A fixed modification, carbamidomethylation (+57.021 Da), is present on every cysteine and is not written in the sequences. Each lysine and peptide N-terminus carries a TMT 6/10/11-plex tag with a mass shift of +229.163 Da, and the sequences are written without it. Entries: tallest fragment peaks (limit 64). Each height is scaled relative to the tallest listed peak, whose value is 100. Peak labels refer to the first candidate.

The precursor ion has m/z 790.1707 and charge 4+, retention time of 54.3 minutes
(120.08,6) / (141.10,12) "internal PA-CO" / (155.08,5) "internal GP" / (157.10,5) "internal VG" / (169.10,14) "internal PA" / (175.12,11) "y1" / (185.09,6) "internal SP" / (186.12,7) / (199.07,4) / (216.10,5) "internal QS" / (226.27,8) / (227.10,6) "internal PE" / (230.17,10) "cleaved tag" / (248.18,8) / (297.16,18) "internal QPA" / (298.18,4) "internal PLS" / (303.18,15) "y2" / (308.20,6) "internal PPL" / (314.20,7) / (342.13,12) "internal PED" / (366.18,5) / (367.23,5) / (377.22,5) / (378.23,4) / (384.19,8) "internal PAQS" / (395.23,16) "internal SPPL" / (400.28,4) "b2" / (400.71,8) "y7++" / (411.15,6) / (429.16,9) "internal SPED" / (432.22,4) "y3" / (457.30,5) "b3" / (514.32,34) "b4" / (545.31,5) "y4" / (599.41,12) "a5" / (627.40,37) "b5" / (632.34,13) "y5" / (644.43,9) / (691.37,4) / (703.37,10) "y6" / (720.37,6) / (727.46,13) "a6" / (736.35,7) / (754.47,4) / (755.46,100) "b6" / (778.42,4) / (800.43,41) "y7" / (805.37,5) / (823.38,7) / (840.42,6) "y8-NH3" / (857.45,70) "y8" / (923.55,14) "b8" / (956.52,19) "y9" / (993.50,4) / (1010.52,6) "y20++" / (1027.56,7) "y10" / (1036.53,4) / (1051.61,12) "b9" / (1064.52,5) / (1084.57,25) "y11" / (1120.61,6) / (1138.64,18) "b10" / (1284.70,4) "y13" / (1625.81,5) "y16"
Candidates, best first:
#1 GLGGLQPAQSPPLSPEDSLGAVGPASLEQR, secure
Chemical formula: C134[13C]4H226N37[15N]O46 | Calculated mass: 3156.6618 Da | Precursor error: -2.6 ppm | Backbone bonds with an ion: 21 of 29 | From protein: Reduced folate transporter (SLC19A1, P41440) | Protein positions: 490-519 | Order taken from the database: G1-L2, P7-A8, P11-S14, P15-D17, S18-L19

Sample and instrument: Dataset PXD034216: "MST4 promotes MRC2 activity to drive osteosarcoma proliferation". The sample was prepared from Homo sapiens. Sample conditions: strain: SaOS-2; material: osteosarcoma cells; tmt mix: MST4 overexpression and empty vector control, three replicates each. Digestion protease: trypsin. The peptide ions were fragmented by HCD; the mass spectrometer was Orbitrap Fusion.